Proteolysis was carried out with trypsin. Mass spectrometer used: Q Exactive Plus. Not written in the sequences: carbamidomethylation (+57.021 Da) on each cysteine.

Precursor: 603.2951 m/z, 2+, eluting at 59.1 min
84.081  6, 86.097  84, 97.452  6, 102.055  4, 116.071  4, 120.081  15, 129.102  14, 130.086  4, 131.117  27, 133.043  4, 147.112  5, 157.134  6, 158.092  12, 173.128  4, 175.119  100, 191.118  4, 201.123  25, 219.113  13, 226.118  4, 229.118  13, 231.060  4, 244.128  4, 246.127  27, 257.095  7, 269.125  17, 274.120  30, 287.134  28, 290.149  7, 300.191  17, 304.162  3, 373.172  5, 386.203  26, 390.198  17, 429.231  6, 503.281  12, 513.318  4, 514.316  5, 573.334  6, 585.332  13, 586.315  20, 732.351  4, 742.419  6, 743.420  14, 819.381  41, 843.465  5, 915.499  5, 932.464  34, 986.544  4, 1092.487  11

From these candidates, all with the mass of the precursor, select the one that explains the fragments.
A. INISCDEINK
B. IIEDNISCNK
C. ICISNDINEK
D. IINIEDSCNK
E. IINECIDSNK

Selected: C, ICISNDINEK.

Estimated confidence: 99%
Peaks accounted for: y1+ (147.11), y3+ (390.20), y4+ (503.28), y6+ (732.35), y7+ (819.38), y8+ (932.46), y9+ (1092.49), b2+ (274.12), y1-H2O+ (129.10), y1-NH3+ (130.09), y3-NH3+ (373.17), a2+ (246.13), imm. K-NH3 (84.08), imm. L/I (86.10), imm. E (102.06), imm. C(cam) (133.04)